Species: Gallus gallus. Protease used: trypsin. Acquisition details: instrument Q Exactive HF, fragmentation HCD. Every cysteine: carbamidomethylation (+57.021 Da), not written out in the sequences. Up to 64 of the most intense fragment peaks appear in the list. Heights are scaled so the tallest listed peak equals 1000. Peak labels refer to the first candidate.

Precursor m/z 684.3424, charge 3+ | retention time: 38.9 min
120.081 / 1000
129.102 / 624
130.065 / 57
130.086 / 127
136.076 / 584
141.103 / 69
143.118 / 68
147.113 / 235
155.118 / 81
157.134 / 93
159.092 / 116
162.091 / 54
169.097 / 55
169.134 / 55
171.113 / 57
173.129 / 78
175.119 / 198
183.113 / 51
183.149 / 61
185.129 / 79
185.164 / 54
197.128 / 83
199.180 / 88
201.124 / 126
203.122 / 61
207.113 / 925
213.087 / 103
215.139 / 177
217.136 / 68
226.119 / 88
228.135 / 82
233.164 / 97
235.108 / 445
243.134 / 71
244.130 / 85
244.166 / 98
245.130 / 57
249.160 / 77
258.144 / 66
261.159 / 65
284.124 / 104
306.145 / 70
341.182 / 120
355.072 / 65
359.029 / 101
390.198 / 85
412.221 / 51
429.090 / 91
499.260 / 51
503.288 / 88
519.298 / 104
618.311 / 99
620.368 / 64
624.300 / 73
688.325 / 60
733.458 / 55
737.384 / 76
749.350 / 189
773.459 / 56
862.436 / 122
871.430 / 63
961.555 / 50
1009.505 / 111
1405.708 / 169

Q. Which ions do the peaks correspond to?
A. 147.113: y1; 390.198: y3; 503.288: y4; 618.311: y5; 749.350: y6; 862.436: y7; 1009.505: y8; 1405.708: y12; 235.108: b2; 306.145: b3; 129.102: y1-H2O; 130.086: y1-NH3; 258.144: y2-H2O; 207.113: a2; 141.103: int(AP-CO); 169.097: int(AP); 213.087: int(PD); 215.139: int(EI-CO); 217.136: int(LM-CO); 228.135: int(LN); 233.164: int(IF-CO); 243.134: int(EI); 244.130: int(DK); 245.130: int(LM); 261.159: int(IF); 284.124: int(APD); 341.182: int(PDK); 412.221: int(APDK); 624.300: int(PDKPGE); 120.081: imm(F)

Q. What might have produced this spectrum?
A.
1. SFAPDKPGEIFLMDLNEK: confident

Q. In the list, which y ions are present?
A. y1, y3, y4, y5, y6, y7, y8 and y12.